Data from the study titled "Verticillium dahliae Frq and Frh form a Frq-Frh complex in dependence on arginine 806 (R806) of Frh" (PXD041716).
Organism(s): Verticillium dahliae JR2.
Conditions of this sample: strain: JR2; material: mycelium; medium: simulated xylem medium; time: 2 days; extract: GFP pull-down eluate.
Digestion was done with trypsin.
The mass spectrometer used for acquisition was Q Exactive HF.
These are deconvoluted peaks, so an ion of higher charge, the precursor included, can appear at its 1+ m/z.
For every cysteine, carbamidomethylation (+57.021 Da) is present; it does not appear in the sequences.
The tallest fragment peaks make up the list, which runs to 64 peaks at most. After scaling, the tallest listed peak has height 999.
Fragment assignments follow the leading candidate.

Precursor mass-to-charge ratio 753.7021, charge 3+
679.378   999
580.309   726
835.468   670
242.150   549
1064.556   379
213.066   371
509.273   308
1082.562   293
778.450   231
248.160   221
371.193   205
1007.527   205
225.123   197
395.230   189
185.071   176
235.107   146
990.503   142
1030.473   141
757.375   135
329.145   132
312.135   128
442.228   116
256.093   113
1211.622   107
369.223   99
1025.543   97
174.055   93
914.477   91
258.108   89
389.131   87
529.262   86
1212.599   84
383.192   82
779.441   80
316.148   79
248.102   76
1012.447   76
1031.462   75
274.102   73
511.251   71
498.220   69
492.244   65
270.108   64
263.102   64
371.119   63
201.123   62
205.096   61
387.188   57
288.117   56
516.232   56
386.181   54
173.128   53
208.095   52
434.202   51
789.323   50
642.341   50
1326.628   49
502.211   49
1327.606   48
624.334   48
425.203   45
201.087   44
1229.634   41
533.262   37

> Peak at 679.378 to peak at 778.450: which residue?
The interval measures 99.072 and matches valine (V), residue mass 99.068.

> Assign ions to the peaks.
- internal-SL-CO, 173.128
- internal-EA, 201.087
- internal-SL, 201.123
- internal-FG, 205.096
- b2-NH3, 225.123
- internal-DF-CO, 235.107
- b2, 242.150
- internal-GW(kyn), 248.102
- y2, 248.160
- internal-DGT-H2O, 256.093
- internal-QE, 258.108
- internal-DF, 263.102
- internal-EAS-H2O, 270.108
- internal-DGT, 274.102
- internal-EAS, 288.117
- internal-SLD, 316.148
- internal-QEA, 329.145
- b3, 371.193
- internal-ASLD, 387.188
- internal-DGTD, 389.131
- y3, 395.230
- b4-NH3, 425.203
- internal-ANFT, 434.202
- b4, 442.228
- y4-NH3, 492.244
- y4, 509.273
- b5-H2O, 511.251
- b5, 529.262
- y5, 580.309
- b6-H2O, 624.334
- b6, 642.341
- y6, 679.378
- b7, 757.375
- y7, 778.450
- y8, 835.468
- y9-H2O, 1007.527
- y9, 1025.543
- b10, 1030.473
- y10-H2O, 1064.556
- y10, 1082.562
- y11-H2O, 1211.622
- y11-NH3, 1212.599
- y11, 1229.634

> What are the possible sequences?
- LQEASLDGTDFGW(kyn)GVVANFTK: 0.90

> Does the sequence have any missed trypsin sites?
None were missed.

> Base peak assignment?
The annotation at m/z 679.378 is y6, which stands for the last 6 residues (VANFTK), charge 1+.

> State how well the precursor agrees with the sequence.
Error in ppm: -0.5 (calculated m/z 753.7025).

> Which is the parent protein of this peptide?
ATP-dependent RNA helicase DOB1 (BJF96_g3877, A0AA44WN79), residues 709 to 729; number of other genes with the same peptide: 1.